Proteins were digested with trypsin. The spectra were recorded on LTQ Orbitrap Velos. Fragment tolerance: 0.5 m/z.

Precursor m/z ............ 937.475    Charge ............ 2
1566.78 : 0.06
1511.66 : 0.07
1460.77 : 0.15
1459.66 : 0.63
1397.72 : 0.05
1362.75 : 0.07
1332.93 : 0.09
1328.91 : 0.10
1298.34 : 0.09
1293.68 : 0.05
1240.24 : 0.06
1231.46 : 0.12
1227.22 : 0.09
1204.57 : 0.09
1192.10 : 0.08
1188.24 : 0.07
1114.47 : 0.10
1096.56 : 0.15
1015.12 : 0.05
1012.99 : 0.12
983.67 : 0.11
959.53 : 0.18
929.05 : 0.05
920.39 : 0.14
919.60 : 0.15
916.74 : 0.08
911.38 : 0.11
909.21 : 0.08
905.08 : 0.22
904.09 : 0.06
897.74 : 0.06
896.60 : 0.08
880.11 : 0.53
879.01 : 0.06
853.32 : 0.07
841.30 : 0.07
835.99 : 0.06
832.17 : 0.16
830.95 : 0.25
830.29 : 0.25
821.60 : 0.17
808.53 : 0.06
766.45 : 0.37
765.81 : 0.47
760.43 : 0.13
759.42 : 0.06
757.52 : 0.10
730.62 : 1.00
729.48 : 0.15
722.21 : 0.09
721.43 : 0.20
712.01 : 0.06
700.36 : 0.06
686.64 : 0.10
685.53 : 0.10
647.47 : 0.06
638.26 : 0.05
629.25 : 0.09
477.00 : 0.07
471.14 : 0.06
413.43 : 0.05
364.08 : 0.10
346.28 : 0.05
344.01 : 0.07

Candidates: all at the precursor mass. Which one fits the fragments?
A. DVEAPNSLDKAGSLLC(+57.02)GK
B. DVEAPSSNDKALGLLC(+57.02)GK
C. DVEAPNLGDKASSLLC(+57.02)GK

B
How many b and y ions does each candidate match? 11 for A, 19 for B and 12 for C.

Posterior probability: 0.99
Identified fragments: 344.01: b3; 364.08: y3; 629.25: y6-H2O or y12-H2O^2+; 638.26: y12^2+; 647.47: y6; 721.43: y14-H2O^2+; 730.62: y14^2+; 760.43: y7; 765.81: y15^2+; 821.60: y16-H2O^2+; 835.99: b16^2+; 880.11: y17^2+; 959.53: y9; 1114.47: b11; 1362.75: y13; 1397.72: b14; 1459.66: y14; 1460.77: y14 13C